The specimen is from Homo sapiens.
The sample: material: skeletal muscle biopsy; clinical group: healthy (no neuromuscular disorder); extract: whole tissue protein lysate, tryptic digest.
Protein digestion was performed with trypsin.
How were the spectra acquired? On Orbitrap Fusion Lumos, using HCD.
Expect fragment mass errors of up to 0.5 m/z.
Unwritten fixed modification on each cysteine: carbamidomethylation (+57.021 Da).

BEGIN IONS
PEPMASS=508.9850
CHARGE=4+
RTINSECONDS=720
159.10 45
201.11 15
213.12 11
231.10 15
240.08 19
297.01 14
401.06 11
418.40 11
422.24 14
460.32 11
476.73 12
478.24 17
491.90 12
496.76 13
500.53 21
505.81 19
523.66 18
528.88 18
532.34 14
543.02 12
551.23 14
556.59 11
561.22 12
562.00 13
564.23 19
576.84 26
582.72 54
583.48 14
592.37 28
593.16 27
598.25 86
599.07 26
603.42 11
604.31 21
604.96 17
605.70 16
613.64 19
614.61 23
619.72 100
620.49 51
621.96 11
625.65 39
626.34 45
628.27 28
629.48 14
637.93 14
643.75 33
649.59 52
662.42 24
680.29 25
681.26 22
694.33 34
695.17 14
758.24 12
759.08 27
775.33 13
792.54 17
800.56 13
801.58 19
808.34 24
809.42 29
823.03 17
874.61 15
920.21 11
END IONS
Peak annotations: 422.24 is y3+, 551.23 is y4+, 680.29 is y5+, 808.34 is y6+, 528.88 is y8++, 564.23 is y9++, 694.33 is y11++, 823.03 is y13++, 582.72 is y14+++, 625.65 is y15+++, 649.59 is y16+++, 159.10 is b2+, 775.33 is b7+, 628.27 is b6-H2O+, 758.24 is y12++ or b7-NH3+
Suggested sequence: SAETEKEMATM(ox)KEEFQK
Match confidence: highly likely
Modified residues: oxidation on M11; Theoretical neutral mass: 2031.9129 Da; Precursor mass error: -1.0 ppm; Intensity explained: 28%; Cleavages seen: 12 of 16; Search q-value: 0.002; Precursor neutral mass: 2031.911 Da; Stretches of unproven order: E5-K6, T10-M11, F15-K17